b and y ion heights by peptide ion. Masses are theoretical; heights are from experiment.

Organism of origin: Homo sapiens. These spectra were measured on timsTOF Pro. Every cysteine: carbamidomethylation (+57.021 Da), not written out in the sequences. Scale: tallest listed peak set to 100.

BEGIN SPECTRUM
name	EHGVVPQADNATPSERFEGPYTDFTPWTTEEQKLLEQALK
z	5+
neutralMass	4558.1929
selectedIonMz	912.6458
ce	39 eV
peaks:
> 1429.79; 35 <y12>
> 1219.57; 30 <b12>
> 1118.52; 40 <b11>
> 1047.49; 29 <b10>
> 982.96; 41 <b18 2+>
> 933.44; 43 <b9>
> 907.49; 35 <y15 2+>
> 818.42; 5 <b8>
> 814.50; 21 <y7>
> 747.38; 49 <b7>
> 715.40; 27 <y12 2+>
> 701.42; 33 <y6>
> 610.29; 100 <b12 2+>
> 559.76; 51 <b11 2+>
> 524.25; 57 <b10 2+>
> 522.27; 56 <b5>
> 423.20; 23 <b4>
> 409.71; 53 <b8 2+>
> 331.23; 44 <y3>
> 324.13; 37 <b3>
END SPECTRUM

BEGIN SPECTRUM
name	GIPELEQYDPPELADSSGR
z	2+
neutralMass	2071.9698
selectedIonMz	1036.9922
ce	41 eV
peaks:
> 1306.59; 61 <y12>
> 1143.53; 70 <y11>
> 1045.48; 88 <b9>
> 1028.50; 55 <y10>
> 931.45; 86 <y9>
> 930.46; 64 <b8>
> 767.39; 100 <b7>
> 521.23; 51 <y5>
> 510.29; 64 <b5>
END SPECTRUM

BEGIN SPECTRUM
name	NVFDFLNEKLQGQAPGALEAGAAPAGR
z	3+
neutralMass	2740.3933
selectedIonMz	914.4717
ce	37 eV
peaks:
> 1604.81; 14 <b14>
> 1533.77; 7 <b13>
> 1393.72; 17 <y16>
> 1264.65; 27 <y25 2+>
> 1220.63; 11 <b10>
> 1208.64; 15 <y14>
> 1191.11; 23 <y24 2+>
> 1171.59; 37 <b23 2+>
> 1137.60; 35 <y13>
> 1133.60; 15 <y23 2+>
> 1100.56; 11 <b21 2+>
> 1060.07; 57 <y22 2+>
> 1040.55; 21 <y12>
> 1036.53; 36 <b19 2+>
> 1003.52; 25 <y21 2+>
> 979.45; 19 <b8>
> 972.00; 26 <b18 2+>
> 946.50; 36 <y20 2+>
> 912.49; 20 <y10>
> 881.98; 40 <y19 2+>
> 802.91; 39 <b14 2+>
> 799.41; 33 <y9>
> 767.39; 34 <b13 2+>
> 736.37; 15 <b6>
> 703.36; 35 <b12 2+>
> 697.36; 47 <y16 2+>
> 670.36; 40 <y8>
> 623.28; 10 <b5>
> 604.82; 100 <y14 2+>
> 599.33; 44 <y7>
> 569.30; 43 <y13 2+>
> 542.30; 27 <y6>
> 476.21; 7 <b4>
> 471.27; 28 <y5>
> 400.23; 40 <y4>
> 232.14; 34 <y2>
END SPECTRUM

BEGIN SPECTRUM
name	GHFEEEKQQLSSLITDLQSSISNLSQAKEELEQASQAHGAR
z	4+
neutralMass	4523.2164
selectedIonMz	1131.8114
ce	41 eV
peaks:
> 1285.13; 100 <y24 2+>
> 1221.10; 74 <y23 2+>
> 1134.07; 6 <y21 2+>
> 1034.01; 36 <y19 2+>
> 925.46; 33 <y9>
> 813.91; 36 <b14 2+>
> 757.37; 13 <b13 2+>
> 729.28; 29 <b6>
> 463.23; 41 <y9 2+>
> 342.16; 50 <b3>
END SPECTRUM

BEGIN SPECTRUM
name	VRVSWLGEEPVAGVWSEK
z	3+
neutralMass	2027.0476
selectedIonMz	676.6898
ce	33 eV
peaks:
> 1056.55; 56 <b9>
> 972.51; 80 <y9>
> 927.50; 100 <b8>
> 776.39; 80 <y7>
> 741.44; 29 <b6>
> 628.36; 87 <b5>
> 549.27; 97 <y4>
END SPECTRUM

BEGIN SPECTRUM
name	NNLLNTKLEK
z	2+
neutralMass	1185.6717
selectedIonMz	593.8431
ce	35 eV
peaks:
> 958.59; 79 <y8>
> 845.51; 77 <y7>
> 732.43; 27 <y6>
> 618.38; 52 <y5>
> 517.33; 100 <y4>
> 389.24; 92 <y3>
END SPECTRUM